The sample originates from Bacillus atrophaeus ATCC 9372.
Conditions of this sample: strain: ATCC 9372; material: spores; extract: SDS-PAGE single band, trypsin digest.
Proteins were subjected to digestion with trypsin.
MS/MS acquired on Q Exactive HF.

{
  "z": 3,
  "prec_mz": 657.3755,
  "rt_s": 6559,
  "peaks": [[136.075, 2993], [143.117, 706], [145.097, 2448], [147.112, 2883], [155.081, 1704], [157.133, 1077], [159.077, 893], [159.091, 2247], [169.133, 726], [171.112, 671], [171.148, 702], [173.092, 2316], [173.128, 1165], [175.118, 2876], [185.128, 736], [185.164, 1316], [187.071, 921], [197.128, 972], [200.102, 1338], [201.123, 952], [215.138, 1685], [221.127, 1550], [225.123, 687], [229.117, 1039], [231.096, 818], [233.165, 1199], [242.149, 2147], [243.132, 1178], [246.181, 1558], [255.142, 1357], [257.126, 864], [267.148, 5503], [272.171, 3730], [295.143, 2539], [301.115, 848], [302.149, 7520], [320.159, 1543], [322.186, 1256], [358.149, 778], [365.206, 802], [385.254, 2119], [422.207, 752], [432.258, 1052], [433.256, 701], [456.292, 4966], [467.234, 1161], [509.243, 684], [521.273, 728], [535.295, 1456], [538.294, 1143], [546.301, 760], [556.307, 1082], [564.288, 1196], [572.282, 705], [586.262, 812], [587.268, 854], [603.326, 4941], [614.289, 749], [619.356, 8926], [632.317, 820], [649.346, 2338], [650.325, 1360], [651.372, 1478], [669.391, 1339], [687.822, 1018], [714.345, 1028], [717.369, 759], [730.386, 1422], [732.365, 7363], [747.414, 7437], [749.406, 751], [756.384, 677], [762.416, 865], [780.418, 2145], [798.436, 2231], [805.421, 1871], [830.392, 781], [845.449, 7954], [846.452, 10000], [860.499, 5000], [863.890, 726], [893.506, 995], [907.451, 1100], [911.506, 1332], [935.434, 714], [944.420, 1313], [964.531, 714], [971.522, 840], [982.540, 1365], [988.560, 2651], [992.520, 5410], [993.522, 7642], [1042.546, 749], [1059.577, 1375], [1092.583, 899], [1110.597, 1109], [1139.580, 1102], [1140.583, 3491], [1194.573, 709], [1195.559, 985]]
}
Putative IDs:
  EGKLQIELAQLQYALPR - 99%
Mods: none; Chemical formula: C89H148N24O26; Calculated monoisotopic mass: 1969.0997 Da; Precursor mass error: +2.5 ppm; Share of listed intensity explained: 33%; Bond coverage: 13 of 16; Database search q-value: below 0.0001; Protein match: GTPase HflX (hflX, A0ABN3Z9Y5); Position in protein: 122-138; Taxon: Bacillus atrophaeus; Neutral mass: 1969.105 Da
Labelled peaks: 175.12 y1, 272.17 y2, 385.25 y3, 456.29 y4, 619.36 y5, 747.41 y6, 860.50 y7, 988.56 y8, 1059.58 y9, 651.37 y11^2, 187.07 b2, 556.31 b5, 669.39 b6, 798.44 b7, 911.51 b8, 982.54 b9, 1110.60 b10, 255.14 y2-NH3, 730.39 y6-NH3, 971.52 y8-NH3, 538.29 b5-H2O, 780.42 b7-H2O, 893.51 b8-H2O, 964.53 b9-H2O, 1092.58 b10-H2O, 749.41 b13-NH3^2, 159.08 a2, 136.08 Y immonium